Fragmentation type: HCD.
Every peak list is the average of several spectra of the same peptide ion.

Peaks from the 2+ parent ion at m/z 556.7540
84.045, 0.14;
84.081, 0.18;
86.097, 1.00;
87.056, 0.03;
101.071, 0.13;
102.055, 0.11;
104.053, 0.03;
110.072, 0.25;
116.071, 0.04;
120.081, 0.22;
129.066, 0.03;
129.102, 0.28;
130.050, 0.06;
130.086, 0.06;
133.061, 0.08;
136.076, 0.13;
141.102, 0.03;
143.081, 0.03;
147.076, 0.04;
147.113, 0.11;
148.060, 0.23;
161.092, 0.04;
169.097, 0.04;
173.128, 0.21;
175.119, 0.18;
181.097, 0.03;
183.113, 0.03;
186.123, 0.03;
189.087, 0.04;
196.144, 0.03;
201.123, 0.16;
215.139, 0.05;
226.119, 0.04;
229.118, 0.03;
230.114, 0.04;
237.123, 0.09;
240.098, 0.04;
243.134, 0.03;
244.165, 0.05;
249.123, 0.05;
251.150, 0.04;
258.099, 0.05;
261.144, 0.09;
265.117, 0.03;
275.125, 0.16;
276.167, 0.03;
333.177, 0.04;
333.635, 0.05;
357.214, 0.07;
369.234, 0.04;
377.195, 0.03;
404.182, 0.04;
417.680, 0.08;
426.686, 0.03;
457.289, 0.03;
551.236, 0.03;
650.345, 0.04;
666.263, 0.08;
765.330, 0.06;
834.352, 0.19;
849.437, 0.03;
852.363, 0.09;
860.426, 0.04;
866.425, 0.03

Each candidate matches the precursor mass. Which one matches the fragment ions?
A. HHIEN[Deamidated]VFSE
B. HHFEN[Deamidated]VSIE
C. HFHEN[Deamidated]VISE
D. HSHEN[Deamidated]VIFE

B, i.e. HHFEN[Deamidated]VSIE. The b and y ion matches total 2 for A, 9 for B, 5 for C and 1 for D.

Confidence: 0.99
What each peak is: 84.045: Imm-E-H2O; 86.097: Imm-L/I; 102.055: Imm-E; 110.072: Imm-H; 120.081: Imm-F; 130.050: y1-H2O; 148.060: y1; 173.128: int(SI-CO); 183.113: int(SI-H2O); 201.123: int(SI); 243.134: y2-H2O; 261.144: y2; 275.125: b2; 333.635: b5^2; 404.182: b3-H2O; 417.680: b7-H2O^2; 426.686: b7^2; 551.236: b4; 666.263: b5; 765.330: b6; 834.352: b7-H2O; 852.363: b7